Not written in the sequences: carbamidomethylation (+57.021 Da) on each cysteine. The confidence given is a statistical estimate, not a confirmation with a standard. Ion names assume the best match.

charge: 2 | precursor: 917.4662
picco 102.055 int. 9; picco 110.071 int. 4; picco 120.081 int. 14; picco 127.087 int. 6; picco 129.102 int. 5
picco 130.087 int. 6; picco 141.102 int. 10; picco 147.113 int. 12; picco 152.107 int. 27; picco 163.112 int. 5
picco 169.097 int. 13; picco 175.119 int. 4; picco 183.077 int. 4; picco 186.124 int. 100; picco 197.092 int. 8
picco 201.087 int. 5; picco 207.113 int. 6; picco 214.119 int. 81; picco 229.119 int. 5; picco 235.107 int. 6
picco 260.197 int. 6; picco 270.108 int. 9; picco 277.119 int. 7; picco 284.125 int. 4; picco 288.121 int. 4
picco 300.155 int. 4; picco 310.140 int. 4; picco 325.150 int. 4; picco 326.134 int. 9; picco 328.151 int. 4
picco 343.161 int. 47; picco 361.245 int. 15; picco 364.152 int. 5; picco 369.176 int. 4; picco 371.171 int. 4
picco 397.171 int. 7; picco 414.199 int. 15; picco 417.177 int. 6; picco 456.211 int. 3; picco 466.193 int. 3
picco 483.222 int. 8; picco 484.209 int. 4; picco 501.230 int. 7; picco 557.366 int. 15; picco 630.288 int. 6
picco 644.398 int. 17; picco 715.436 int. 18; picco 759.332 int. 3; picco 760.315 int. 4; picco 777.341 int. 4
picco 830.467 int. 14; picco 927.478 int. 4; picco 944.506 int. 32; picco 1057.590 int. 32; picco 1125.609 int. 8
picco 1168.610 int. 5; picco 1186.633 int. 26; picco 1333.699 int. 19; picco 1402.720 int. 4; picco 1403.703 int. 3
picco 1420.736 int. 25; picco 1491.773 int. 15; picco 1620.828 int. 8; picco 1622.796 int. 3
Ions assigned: 102.055 is immonium E | 120.081 is immonium F | 129.102 is y1-H2O | 130.087 is y1-NH3 | 147.113 is y1 | 183.077 is EA-H2O internal | 186.124 is a2 | 197.092 is b2-NH3 | 201.087 is EA internal | 207.113 is SF-CO internal | 214.119 is b2 | 229.119 is VE internal | 235.107 is SF internal | 260.197 is y2 | 270.108 is EAS-H2O internal | 277.119 is FE internal | 288.121 is EAS internal | 300.155 is VEA internal | 325.150 is b3-H2O | 326.134 is b3-NH3 | 343.161 is b3 | 361.245 is y3 | 364.152 is SFE internal | 397.171 is b4-NH3 | 414.199 is b4 | 483.222 is b5-H2O | 484.209 is b5-NH3 | 501.230 is b5 | 557.366 is y4 | 630.288 is b6-H2O | 644.398 is y5 | 715.436 is y6 | 759.332 is b7-H2O | 760.315 is b7-NH3 | 777.341 is b7 | 830.467 is y7 | 927.478 is y8-NH3 | 944.506 is y8 | 1057.590 is y9 | 1186.633 is y10 | 1333.699 is y11 | 1402.720 is y12-H2O | 1403.703 is y12-NH3 | 1420.736 is y12 | 1491.773 is y13
Peptide matches:
#1 NVEASFELNDASK[Crotonyl]TIK (near certain, 99%)
PTMs: crotonylation on K13
Calculated mass: 1832.9156 Da
Precursor error: +1.2 ppm
Share of listed intensity explained: 84%
Cleavages seen: 14 of 15
Organism: Escherichia coli
Measured neutral mass: 1832.918 Da
Residues whose order the peaks leave open: N1-V2

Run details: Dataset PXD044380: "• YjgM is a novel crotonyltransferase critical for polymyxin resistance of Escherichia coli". Species sampled: Escherichia coli. The sample: material: whole-cell protein; genotype: wild type; extract: crotonyl-lysine peptide enrichment. The protease here was trypsin. Measured on Q Exactive (HCD).